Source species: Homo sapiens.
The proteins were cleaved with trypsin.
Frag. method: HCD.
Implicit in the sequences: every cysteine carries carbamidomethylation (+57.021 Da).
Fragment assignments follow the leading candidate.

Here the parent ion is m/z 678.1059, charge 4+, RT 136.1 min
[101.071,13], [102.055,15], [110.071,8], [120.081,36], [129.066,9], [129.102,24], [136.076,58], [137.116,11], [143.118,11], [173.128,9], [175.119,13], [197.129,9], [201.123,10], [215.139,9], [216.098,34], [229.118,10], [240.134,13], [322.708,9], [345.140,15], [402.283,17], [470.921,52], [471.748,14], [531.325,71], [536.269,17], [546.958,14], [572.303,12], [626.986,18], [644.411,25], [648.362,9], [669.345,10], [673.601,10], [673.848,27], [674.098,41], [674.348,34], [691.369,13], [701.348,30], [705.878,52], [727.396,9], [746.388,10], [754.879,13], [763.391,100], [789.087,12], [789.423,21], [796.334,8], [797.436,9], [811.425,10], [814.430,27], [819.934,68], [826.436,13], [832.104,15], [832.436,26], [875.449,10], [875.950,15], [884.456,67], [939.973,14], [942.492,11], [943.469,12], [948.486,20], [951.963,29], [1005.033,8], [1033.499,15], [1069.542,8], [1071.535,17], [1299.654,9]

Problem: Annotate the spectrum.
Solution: 175.119: y1 | 402.283: y3 | 531.325: y4 | 644.411: y5 | 322.708: y5^2 | 648.362: y10^2 | 705.878: y11^2 | 470.921: y11^3 | 763.391: y12^2 | 819.934: y13^2 | 546.958: y13^3 | 884.456: y14^2 | 948.486: y15^2 | 1005.033: y16^2 | 1069.542: y17^2 | 746.388: y18^3 | 789.087: y19^3 | 832.104: y20^3 | 216.098: b2 | 345.140: b3 | 572.303: b5 | 701.348: b6 | 814.430: b7 | 942.492: b8 | 471.748: b8^2 | 1071.535: b9 | 536.269: b9^2 | 1299.654: b11 | 951.963: b16^2 | 1033.499: b17^2 | 754.879: y12-NH3^2 | 811.425: y13-NH3^2 | 875.449: y14-H2O^2 | 875.950: y14-NH3^2 | 939.973: y15-NH3^2 | 673.601: prec-H2O^4 | 673.848: prec-NH3^4 | 201.123: int VE-CO | 229.118: int VE | 101.071: immonium Q | 102.055: immonium E | 120.081: immonium F | 136.076: immonium Y | 674.098: prec-NH3^4 isotope | 674.348: prec-NH3^4 2nd isotope | 789.423: y19^3 isotope | 832.436: y20^3 isotope

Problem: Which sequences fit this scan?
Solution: TNEKVELQELN[Deamidated]DRFANYIEKVR (99%)